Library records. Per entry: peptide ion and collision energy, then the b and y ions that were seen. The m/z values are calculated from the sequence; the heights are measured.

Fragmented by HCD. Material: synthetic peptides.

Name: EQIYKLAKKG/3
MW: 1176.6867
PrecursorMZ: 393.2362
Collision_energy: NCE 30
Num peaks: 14
202.137 1 y4(2+)
204.134 46 y2
258.108 10 b2
258.679 11 y5(2+)
322.726 44 y6(2+)
332.229 21 y3
371.193 2 b3
403.266 43 y4
404.258 100 y7(2+)
460.800 43 y8(2+)
516.350 62 y5
524.829 2 y9(2+)
644.445 31 y6
807.509 14 y7

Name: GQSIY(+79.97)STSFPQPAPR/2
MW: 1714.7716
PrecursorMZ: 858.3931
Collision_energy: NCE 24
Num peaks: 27
175.119 2 y1
186.087 7 b2
272.172 17 y2
273.119 9 b3
343.209 3 y3
386.203 4 b4
440.262 39 y4
568.320 3 y5
629.233 10 b5
665.373 100 y6
665.795 2 y11(2+)
716.265 2 b6
722.337 11 y12(2+)
765.853 26 y13(2+)
812.441 29 y7
817.313 4 b7
829.882 1 y14(2+)
899.473 25 y8
904.345 4 b8
1000.521 13 y9
1051.413 10 b9
1087.553 30 y10
1276.525 10 b11
1330.583 40 y11
1443.667 5 y12
1444.614 7 b13
1530.699 7 y13

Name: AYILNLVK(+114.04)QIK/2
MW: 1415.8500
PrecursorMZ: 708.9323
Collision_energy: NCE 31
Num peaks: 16
147.113 44 y1
235.108 91 b2
260.197 9 y2
348.192 63 b3
388.255 15 y3
461.276 10 b4
535.340 11 y8(2+)
575.319 9 b5
591.882 7 y9(2+)
630.393 39 y4
688.403 15 b6
729.462 58 y5
842.546 33 y6
956.589 100 y7
1069.673 90 y8
1182.757 23 y9